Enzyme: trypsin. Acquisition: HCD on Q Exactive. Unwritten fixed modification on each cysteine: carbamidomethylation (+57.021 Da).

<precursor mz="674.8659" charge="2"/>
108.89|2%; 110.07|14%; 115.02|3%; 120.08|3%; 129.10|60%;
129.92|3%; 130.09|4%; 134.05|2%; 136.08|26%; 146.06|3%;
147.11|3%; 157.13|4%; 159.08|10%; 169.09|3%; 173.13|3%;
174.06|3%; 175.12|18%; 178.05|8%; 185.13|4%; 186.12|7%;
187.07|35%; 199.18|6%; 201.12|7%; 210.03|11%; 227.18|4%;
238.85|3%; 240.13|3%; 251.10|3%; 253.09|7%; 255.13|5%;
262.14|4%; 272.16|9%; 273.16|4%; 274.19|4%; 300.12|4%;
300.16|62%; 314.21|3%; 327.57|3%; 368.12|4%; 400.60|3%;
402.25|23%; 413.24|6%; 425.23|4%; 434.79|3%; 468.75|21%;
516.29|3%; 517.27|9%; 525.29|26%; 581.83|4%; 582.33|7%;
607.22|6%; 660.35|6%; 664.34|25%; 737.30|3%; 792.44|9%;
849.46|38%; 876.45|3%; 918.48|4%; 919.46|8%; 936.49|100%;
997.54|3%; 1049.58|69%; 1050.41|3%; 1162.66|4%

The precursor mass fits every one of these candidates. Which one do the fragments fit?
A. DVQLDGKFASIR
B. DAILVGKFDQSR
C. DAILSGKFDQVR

Answer: C
b and y ions matched in the spectrum: 1 for A, 10 for B and 17 for C.

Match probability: 99%
Peak labels: 175.12 (y1); 274.19 (y2); 402.25 (y3); 517.27 (y4); 664.34 (y5); 792.44 (y6); 849.46 (y7); 425.23 (y7^2); 936.49 (y8); 468.75 (y8^2); 1049.58 (y9); 525.29 (y9^2); 1162.66 (y10); 581.83 (y10^2); 187.07 (b2); 300.16 (b3); 413.24 (b4); 918.48 (y8-H2O); 919.46 (y8-NH3); 516.29 (y9-H2O^2); 159.08 (a2); 272.16 (a3); 157.13 (internal AI-CO); 173.13 (internal LS-CO); 185.13 (internal AI); 186.12 (internal GK); 199.18 (internal IL-CO); 201.12 (internal LS); 227.18 (internal IL); 314.21 (internal ILS); 120.08 (imm. F)